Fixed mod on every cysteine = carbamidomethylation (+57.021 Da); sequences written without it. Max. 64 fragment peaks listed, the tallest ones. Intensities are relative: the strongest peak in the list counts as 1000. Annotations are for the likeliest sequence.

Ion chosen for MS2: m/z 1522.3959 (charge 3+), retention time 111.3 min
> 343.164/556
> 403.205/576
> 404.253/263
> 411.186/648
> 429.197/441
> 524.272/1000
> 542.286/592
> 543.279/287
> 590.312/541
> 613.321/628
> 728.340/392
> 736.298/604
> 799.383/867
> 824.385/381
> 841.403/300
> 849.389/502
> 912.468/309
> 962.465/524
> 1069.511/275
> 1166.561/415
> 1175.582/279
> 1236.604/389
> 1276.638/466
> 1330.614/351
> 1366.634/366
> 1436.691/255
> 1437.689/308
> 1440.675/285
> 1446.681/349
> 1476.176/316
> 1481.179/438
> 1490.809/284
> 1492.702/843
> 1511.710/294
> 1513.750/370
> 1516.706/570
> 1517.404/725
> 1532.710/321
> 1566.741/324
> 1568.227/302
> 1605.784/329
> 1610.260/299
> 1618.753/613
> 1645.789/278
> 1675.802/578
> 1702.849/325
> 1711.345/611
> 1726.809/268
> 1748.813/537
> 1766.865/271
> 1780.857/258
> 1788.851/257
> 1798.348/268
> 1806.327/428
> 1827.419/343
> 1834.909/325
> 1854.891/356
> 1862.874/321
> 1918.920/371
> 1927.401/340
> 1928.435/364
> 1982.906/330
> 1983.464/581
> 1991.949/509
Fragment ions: 403.205 y3 +NNR; 736.298 y6 +SMD; 849.389 y7 +L; 962.465 y8 +I; 1175.582 y10 +NV; 1276.638 y11 +T; 1492.702 y13 +SE; 1605.784 y14 +I; 1834.909 y16 +TQ; 1330.614 y23++; 1476.176 y25++ +YQ; 1532.710 y26++ +L; 1568.227 y27++ +A; 1618.753 y28++ +T; 1748.813 y30++ +FL; 1806.327 y31++ +D; 1862.874 y32++ +I; 1927.401 y33++ +E; 343.164 b3 +LDN; 841.403 b7; 1069.511 b9 +ID; 1610.260 y28-NH3++; 1918.920 y33-NH3++; 1982.906 y34-NH3++; 824.385 b7-NH3; 1516.706 parent-NH3+++
Possible identities:
1) LDNLQQEIDFLTALYQAELSQMQTQISETNVILSMDNNR and a potassium ion in place of a proton (+37.956 Da), position not fixed by the fragments, 90%
Species: Homo sapiens | Neutral mass: 4564.166 Da

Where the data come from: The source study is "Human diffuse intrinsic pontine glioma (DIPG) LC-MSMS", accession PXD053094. The sample under study is from Homo sapiens. Conditions of this sample: material: anti-Flag immunoprecipitate from whole-cell lysate; extract: Flag affinity pull-down, SDS-PAGE gel bands. The proteins had been digested by trypsin. These are HCD spectra acquired on Q Exactive HF.